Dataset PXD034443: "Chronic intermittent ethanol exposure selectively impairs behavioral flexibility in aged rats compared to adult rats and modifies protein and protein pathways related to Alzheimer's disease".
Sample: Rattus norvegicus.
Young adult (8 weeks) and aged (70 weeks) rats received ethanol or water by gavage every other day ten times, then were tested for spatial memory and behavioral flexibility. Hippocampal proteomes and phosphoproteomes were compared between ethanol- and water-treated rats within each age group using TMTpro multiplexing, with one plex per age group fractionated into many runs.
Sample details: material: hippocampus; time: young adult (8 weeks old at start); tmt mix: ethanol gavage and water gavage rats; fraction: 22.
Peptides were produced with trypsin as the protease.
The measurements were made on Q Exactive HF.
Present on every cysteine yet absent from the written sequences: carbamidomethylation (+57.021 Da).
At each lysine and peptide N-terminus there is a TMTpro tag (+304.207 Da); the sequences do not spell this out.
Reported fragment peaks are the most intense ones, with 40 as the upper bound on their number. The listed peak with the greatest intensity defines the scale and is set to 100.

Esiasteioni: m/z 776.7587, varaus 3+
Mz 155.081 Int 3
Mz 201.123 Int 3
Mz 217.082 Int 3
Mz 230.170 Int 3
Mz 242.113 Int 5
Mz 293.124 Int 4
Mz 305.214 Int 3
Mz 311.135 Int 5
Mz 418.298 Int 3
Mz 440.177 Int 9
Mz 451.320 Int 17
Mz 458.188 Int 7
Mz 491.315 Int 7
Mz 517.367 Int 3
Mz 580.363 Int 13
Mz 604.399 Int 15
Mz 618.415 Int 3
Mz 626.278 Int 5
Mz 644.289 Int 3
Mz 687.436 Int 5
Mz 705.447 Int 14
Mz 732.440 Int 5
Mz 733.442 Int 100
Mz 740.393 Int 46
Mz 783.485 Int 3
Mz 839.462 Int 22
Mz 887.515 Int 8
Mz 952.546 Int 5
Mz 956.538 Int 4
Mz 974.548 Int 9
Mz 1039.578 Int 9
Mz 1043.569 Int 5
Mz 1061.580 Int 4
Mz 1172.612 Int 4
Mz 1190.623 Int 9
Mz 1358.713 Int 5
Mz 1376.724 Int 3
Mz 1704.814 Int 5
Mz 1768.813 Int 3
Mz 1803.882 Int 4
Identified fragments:
451.320: y1+ +K
580.363: y2+ +E
740.393: y3+ +C
839.462: y4+ +V
952.546: y5+ +L
1039.578: y6+ +S
491.315: b2+ +SV
604.399: b3+ +L
733.442: b4+ +E
887.515: b6+ +PG
974.548: b7+ +S
1061.580: b8+ +S
1190.623: b9+ +E
1376.724: b11+ +VS
956.538: b7-H2O+
1043.569: b8-H2O+
1172.612: b9-H2O+
1358.713: b11-H2O+
705.447: a4+
155.081: PG internal
201.123: SL internal
217.082: SE internal
242.113: PGS internal
458.188: PGSSE internal
305.214: whole tag
Candidate sequences:
- SVLEPGSSEVSLVCEK: 99%
Theoretical neutral mass: 2327.2540 Da
Bond coverage: 13 of 15
Observed mass: 2327.254 Da
Peptide ends: one end was not made by the enzyme